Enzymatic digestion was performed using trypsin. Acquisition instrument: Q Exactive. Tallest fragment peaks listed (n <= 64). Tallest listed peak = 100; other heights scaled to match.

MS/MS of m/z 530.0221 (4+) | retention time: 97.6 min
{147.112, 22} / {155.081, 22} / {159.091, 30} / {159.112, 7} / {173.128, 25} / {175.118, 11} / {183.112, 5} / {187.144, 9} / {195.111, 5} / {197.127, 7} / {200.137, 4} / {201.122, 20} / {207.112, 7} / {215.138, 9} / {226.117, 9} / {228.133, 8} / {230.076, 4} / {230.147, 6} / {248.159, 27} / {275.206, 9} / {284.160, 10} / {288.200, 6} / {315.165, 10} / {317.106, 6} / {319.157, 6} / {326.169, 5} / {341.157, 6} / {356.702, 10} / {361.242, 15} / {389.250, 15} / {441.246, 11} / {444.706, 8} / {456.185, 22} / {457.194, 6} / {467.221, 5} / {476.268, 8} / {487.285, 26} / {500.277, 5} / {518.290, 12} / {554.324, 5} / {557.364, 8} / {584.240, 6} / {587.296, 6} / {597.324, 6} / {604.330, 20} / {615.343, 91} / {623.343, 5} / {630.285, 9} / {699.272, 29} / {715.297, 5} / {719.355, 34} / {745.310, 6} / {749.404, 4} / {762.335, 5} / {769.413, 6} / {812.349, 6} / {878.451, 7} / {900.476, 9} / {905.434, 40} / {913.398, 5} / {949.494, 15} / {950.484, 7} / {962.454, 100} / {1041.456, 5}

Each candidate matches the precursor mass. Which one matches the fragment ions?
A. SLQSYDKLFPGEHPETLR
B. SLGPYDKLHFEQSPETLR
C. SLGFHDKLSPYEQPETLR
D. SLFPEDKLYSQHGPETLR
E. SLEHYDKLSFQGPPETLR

Answer: E
Totals of matched b and y ions: 6 for A, 6 for B, 6 for C, 6 for D and 11 for E.

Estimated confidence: 99%
Labelled peaks: 615.343 [y5], 173.128 [a2], 201.122 [b2], 389.250 [y3], 518.290 [y4], 175.118 [y1], 356.702 [y6^2], 630.285 [b5], 769.413 [y7], 288.200 [y2], 745.310 [b6], 467.221 [b4], 183.112 [b2-H2O], 500.277 [y4-H2O]